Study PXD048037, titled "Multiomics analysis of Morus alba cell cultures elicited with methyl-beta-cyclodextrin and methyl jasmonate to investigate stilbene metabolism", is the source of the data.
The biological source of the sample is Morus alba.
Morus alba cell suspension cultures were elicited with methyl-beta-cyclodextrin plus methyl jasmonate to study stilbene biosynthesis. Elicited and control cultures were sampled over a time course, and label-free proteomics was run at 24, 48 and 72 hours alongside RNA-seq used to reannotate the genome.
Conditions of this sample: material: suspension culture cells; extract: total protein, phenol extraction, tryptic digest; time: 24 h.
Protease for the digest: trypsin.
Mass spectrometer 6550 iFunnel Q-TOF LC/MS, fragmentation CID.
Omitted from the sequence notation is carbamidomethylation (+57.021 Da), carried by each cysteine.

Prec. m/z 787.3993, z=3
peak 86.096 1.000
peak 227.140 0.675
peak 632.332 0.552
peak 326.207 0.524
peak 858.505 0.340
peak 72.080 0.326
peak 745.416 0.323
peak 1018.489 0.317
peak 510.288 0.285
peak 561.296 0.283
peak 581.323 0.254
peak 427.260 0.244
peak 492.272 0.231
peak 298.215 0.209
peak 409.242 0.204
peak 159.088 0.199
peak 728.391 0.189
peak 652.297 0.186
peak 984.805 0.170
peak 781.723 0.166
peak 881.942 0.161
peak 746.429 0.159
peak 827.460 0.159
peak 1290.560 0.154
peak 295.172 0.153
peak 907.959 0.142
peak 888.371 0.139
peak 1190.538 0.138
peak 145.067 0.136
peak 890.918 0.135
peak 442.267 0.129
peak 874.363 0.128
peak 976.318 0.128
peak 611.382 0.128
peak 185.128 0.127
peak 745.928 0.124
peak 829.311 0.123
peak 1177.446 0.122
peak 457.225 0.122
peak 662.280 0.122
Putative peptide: [Acetyl]-ALVTTAEVCDANSQLIASGELR [highly likely]
Modified residues: acetylation on the N-terminus
Calculated monoisotopic mass: 2359.1689 Da
Mass error: +3.0 ppm
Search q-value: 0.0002
Source protein: 4-hydroxy-4-methyl-2-oxoglutarate aldolase (L484_015139, W9SHH1)
Order not fixed by the main ion series: A1-L2, T5-E7, C9-Q14, S18-R22
Ion assignments: 86.096 imm(L/I); 227.140 b2; 632.332 y6; 326.207 b3; 858.505 y8; 72.080 imm(V); 745.416 y7; 510.288 b5-18; 561.296 y5; 581.323 b6-18; 427.260 b4; 298.215 a3; 409.242 b4-18; 728.391 b7; 781.723 precursor-17^3; 827.460 b8; 442.267 SQLI internal; 185.128 IA internal